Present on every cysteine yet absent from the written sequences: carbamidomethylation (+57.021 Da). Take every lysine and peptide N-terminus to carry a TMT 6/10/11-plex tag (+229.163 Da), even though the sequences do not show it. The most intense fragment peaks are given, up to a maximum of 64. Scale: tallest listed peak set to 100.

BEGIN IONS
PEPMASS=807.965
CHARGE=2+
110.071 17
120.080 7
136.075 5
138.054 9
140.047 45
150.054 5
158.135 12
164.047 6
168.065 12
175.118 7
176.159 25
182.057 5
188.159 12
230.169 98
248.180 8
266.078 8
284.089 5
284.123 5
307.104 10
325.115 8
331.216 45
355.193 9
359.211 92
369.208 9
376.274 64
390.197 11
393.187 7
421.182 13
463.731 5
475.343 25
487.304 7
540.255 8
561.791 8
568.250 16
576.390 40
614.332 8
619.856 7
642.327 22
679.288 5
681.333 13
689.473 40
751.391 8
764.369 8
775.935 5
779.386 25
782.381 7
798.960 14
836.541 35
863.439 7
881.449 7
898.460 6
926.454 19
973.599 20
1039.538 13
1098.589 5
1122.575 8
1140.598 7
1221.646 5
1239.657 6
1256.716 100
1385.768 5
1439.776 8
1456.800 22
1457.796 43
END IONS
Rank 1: EPGEHFLTVK (prob. 0.99)
Molecular formula: C69[13C]8H121N15[15N]2O20; Calculated monoisotopic mass: 1613.9183 Da; Neutral mass: 1613.915 Da; Stretches of unproven order: P2-E4
Interpreted peaks: 376.27 y1; 475.34 y2; 576.39 y3; 689.47 y4; 836.54 y5; 973.60 y6; 487.30 y6++; 1256.72 y9; 359.21 b1; 642.33 b4; 779.39 b5; 390.20 b5++; 926.45 b6; 463.73 b6++; 1039.54 b7; 1239.66 b9; 619.86 y9-H2O++; 1122.58 b8-H2O; 561.79 b8-H2O++; 1221.65 b9-H2O; 331.22 a1; 614.33 a4; 751.39 a5; 898.46 a6; 798.96 p-H2O++; 284.12 internal PGE; 421.18 internal PGEH; 568.25 internal PGEHF; 681.33 internal PGEHFL; 110.07 Imm-H; 120.08 Imm-F; 230.17 tag ion

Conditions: The specimen is from Nematostella vectensis. Conditions of this sample: material: decellularized mesoglea (extracellular matrix). The proteins underwent trypsin digestion. Spectra were acquired on Q Exactive.